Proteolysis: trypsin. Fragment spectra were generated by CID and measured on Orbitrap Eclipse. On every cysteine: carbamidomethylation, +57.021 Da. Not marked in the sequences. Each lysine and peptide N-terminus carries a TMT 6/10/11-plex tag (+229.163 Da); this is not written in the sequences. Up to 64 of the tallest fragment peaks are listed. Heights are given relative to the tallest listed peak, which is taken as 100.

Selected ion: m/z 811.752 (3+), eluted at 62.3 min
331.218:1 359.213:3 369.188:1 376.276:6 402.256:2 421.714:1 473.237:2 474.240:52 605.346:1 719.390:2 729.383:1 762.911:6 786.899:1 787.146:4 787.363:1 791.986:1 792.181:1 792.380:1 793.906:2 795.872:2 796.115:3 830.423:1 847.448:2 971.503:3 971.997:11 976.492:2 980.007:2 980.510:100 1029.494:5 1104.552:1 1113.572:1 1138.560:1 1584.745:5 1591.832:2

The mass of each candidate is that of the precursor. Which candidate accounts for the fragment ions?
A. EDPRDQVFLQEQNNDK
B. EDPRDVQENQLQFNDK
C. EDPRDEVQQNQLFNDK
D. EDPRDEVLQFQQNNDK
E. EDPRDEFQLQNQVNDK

A, peptide EDPRDQVFLQEQNNDK.

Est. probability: 0.99
Marked peaks: 376.276 is y1, 605.346 is y3, 719.390 is y4, 847.448 is y5, 976.492 is y6, 1104.552 is y7, 1591.832 is y11, 980.510 is y14++, 359.213 is b1, 474.240 is b2, 421.714 is b5++, 729.383 is b10++, 793.906 is b11++, 1029.494 is b15++, 830.423 is y5-NH3, 971.503 is y14-H2O++, 971.997 is y14-NH3++, 331.218 is a1, 369.188 is int. DPR